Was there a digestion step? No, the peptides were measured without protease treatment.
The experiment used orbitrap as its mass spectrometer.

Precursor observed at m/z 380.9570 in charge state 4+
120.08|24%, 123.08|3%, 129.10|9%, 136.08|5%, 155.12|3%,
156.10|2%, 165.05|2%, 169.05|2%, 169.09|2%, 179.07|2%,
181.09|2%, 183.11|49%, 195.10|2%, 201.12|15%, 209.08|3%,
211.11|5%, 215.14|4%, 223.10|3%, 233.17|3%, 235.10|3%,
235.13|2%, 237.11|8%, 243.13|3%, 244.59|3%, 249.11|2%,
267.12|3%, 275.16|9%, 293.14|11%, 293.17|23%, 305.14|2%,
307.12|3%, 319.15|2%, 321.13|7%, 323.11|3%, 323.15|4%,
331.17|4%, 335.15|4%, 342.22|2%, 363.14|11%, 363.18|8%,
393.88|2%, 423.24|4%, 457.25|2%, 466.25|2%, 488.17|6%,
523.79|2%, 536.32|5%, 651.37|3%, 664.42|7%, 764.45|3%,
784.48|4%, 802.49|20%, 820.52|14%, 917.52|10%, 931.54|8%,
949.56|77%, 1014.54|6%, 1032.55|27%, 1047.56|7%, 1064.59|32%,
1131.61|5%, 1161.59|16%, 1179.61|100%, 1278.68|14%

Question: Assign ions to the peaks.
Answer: 423.24 y3 +RTF | 536.32 y4 +L | 664.42 y5 +K | 820.52 y6 +R | 949.56 y7 +E | 1064.59 y8 +D | 1179.61 y9 +D | 393.88 y9³⁺ | 1278.68 y10 +V | 243.13 b2 +IE | 1047.56 y8-NH3 | 523.79 y8-H2O²⁺ | 1161.59 y9-H2O | 215.14 a2 | 120.08 imm. F

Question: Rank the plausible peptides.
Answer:
#1 IEVDDERKLRTF: 99%